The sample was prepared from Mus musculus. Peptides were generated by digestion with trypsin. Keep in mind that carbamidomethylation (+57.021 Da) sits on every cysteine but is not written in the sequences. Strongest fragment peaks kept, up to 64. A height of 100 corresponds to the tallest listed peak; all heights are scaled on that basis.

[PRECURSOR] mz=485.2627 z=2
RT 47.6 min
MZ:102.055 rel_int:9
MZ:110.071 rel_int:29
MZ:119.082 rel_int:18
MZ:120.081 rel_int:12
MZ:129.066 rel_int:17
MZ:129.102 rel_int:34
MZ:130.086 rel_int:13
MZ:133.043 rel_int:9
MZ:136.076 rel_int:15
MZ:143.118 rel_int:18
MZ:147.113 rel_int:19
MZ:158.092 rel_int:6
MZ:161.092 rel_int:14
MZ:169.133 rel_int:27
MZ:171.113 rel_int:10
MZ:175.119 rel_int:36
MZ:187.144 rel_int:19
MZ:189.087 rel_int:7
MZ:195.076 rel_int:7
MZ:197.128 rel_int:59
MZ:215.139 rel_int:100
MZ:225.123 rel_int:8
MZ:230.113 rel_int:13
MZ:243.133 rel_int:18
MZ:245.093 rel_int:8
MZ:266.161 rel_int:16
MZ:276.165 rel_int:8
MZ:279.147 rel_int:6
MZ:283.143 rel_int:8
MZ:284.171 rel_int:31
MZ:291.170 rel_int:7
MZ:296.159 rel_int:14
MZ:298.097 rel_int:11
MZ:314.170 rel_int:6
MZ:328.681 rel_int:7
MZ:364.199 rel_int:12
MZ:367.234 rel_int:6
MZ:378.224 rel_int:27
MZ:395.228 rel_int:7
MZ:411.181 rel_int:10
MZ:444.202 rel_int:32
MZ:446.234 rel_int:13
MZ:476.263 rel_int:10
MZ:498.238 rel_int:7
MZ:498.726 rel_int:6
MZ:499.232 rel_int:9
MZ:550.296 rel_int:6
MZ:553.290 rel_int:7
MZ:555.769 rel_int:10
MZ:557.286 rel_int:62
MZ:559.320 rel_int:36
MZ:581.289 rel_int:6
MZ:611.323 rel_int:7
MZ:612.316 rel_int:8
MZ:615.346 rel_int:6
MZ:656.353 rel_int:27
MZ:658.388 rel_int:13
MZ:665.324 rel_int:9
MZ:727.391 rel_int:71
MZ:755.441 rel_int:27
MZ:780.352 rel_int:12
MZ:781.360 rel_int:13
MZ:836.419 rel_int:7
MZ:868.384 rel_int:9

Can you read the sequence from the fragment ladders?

With a charge of 2+, the precursor at m/z 485.2627 amounts to 968.511 Da as a neutral molecule.

y-ion ladder, read starting at the C-terminus, from H2O plus a proton (19.018):
y1 147.113: +128.095 = K
y2 284.171: +137.058 = H
y3 444.202: +160.031 = C(+57.02)
y4 557.286: +113.084 = L/I
y5 656.353: +99.067 = V
y6 727.391: +71.038 = A
From the last y ion up to MH+: 242.13 = maybe E + L/I, or K + N; order not shown

b series, read from the N-terminus, beginning at a proton (1.007):
b2 243.133: +242.126 = maybe E + L/I, or K + N; order not shown
b3 314.170: +71.037 = A

Combined: {242.126}AVLCHK. These steps give only the mass of each gap. L is written for L/I.

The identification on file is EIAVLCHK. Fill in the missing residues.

The gap of 242.126 is EI, calculated 242.127.
The peptide's calculated mass is 968.511 Da.

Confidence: 0.99
Explained peaks:
a2 215.139
y6 727.391
y4 557.286
y1-H2O 129.102
y3 444.202
y2 284.171
imm(H) 110.071
y5 656.353
y1 147.113
internal AV-CO 143.118
b2 243.133
y2-H2O 266.161
b3-H2O 296.159
y1-NH3 130.086
y6^2 364.199
internal CH 298.097
internal AV 171.113
internal LCH 411.181
a1 102.055
imm(C(cam)) 133.043
b2-H2O 225.123
b4-H2O 395.228
y5^2 328.681
b3 314.170
y4^2 279.147